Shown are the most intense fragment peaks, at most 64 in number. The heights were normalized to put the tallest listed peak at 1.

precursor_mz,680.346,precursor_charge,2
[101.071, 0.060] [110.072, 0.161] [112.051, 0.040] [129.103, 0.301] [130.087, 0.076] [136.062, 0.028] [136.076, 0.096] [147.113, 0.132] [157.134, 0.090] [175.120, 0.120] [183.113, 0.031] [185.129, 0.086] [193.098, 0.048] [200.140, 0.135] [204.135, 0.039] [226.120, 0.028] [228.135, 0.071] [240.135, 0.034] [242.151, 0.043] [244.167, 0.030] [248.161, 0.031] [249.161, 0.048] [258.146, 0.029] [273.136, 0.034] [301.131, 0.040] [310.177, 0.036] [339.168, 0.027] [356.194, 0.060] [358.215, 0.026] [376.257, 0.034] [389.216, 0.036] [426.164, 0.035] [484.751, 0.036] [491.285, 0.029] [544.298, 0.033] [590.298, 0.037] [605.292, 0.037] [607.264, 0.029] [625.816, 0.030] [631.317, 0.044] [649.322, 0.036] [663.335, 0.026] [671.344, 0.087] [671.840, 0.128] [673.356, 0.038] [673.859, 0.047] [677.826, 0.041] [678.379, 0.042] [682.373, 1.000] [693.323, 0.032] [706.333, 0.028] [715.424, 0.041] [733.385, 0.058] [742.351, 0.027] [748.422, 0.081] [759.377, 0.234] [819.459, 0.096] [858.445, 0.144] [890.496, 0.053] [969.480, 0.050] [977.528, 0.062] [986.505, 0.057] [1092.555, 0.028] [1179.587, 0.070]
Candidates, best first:
1. QAQDAIKTEAER | strong, 90%
PTMs: none; Formula: C55H94N18O22; Share of listed intensity explained: 11%; Cleavages seen: 3 of 11; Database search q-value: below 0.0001; Precursor neutral mass: 1358.677 Da; Residues the ladder does not order: Q1-I6, T8-E11
Annotation:
175.12 → y1+
605.29 → y5+
733.39 → y6+
426.16 → b4-NH3+
101.07 → a1+
671.34 → parent-H2O++
671.84 → parent-NH3++

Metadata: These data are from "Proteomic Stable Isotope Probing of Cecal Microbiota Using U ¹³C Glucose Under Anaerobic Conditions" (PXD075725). The digest was prepared with trypsin. Instrument: Orbitrap Fusion Lumos; fragmentation: HCD.